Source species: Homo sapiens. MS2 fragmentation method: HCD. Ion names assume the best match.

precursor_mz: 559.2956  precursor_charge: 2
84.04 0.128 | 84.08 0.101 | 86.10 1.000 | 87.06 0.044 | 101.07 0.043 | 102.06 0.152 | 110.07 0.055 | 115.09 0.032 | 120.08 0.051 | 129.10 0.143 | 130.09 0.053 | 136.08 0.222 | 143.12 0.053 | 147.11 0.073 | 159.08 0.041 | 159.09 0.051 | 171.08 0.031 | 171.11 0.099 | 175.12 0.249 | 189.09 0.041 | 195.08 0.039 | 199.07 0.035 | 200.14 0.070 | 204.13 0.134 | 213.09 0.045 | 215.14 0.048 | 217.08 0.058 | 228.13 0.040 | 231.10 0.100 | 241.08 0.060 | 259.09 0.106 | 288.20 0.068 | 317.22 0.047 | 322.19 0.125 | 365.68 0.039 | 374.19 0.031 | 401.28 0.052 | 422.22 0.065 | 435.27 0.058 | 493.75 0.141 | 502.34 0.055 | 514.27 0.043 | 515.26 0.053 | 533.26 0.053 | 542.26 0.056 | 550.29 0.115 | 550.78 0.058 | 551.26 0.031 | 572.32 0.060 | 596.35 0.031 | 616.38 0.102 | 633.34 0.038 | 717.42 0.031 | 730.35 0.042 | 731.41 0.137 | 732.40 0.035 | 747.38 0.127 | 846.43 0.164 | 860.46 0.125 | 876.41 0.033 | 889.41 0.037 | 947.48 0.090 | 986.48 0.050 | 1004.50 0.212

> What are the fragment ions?
175.12 y1, 288.20 y2, 401.28 y3, 502.34 y4, 616.38 y5, 731.41 y6, 846.43 y7, 947.48 y8, 1004.50 y9, 171.11 b2, 986.48 y9-18, 493.75 y9-18^2, 143.12 a2, 550.29 prec-18^2, 550.78 prec-17^2, 159.08 internal-GT, 189.09 internal-TD-28, 199.07 internal-TD-18, 215.14 internal-TL, 217.08 internal-TD, 86.10 immonium L/I, 87.06 immonium N

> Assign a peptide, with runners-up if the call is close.
- LGTDDNTLIR - 99%

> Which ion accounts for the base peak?
At m/z 86.10 the ion is immonium L/I, which denotes the immonium ion of leucine or isoleucine.

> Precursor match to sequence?
Theory gives m/z 559.2960; the error is then -0.8 ppm.